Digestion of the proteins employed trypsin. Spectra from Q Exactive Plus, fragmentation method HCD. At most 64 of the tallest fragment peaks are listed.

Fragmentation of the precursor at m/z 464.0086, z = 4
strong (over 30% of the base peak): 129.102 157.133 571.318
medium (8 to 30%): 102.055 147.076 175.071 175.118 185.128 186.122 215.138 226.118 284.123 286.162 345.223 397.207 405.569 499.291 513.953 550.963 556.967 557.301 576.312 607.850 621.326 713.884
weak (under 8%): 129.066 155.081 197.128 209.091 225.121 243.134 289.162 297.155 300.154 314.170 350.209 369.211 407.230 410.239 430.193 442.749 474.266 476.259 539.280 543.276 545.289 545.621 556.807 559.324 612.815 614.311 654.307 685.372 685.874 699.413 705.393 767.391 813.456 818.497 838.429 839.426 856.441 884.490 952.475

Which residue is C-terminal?
Arginine, written R.

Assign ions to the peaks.
y1 (175.118), y3 (345.223), y4 (474.266), y5 (571.318), y5^2 (286.162), y6 (699.413), y6^2 (350.209), y7 (813.456), y7^2 (407.230), y8 (884.490), y8^2 (442.749), y9^2 (499.291), y10^2 (556.807), y11^2 (621.326), y12^2 (685.372), y13^2 (713.884), y13^3 (476.259), y14^3 (513.953), y15^3 (556.967), b2 (185.128), b3 (314.170), b8 (856.441), y11-NH3^2 (612.815), b8-H2O (838.429), a2 (157.133), GK internal (186.122), IE-CO internal (215.138), IE-H2O internal (225.121), IE internal (243.134), ELG internal (300.154), PEAV internal (397.207), GKED internal (430.193), E immonium (102.055), y15^3+i (557.301), y12^2+i (685.874)

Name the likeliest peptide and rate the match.
AIELGKEDLANKPEAVR
Assignment confidence: very strong